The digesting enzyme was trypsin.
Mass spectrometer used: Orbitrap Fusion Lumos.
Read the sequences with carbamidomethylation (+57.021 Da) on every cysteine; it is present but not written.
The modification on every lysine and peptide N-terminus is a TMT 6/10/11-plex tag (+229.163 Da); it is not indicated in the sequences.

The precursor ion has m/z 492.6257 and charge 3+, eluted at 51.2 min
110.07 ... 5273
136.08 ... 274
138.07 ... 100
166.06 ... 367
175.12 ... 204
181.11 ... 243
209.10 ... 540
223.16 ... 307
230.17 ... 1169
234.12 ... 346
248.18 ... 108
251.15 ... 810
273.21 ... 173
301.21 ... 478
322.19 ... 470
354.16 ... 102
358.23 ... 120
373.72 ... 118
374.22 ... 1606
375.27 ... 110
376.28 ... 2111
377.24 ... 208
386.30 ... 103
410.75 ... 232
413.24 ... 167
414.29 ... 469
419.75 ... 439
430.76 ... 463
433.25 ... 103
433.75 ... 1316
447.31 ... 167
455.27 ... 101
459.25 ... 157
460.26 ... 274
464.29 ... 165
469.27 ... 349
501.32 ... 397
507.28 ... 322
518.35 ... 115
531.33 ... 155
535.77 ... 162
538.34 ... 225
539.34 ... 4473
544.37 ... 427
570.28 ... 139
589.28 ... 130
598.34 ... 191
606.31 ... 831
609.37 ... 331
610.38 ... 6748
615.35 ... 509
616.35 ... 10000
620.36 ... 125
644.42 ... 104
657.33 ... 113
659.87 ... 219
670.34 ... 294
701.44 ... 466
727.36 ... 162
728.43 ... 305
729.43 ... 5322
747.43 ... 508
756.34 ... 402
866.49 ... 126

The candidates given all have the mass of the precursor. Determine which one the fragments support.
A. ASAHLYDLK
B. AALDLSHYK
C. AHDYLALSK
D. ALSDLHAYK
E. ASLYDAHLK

The answer is D. Matched b and y ions: 2 for A, 4 for B, 3 for C, 14 for D and 3 for E.

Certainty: confident, 99%
Explained peaks:
616.35	b4
610.38	y3
729.43	b5
110.07	imm. H
539.34	y2
376.28	y1
374.22	y4++
433.75	b6++
230.17	cleaved tag
251.15	internal LH
209.10	internal HA
747.43	y4
301.21	b1
322.19	internal LHA
414.29	b2
701.44	a5
430.76	y5++
501.32	b3
469.27	b7++
223.16	internal LH-CO
136.08	imm. Y
460.26	b7-H2O++
181.11	internal HA-CO
598.34	b4-H2O
273.21	a1
866.49	b6
386.30	a2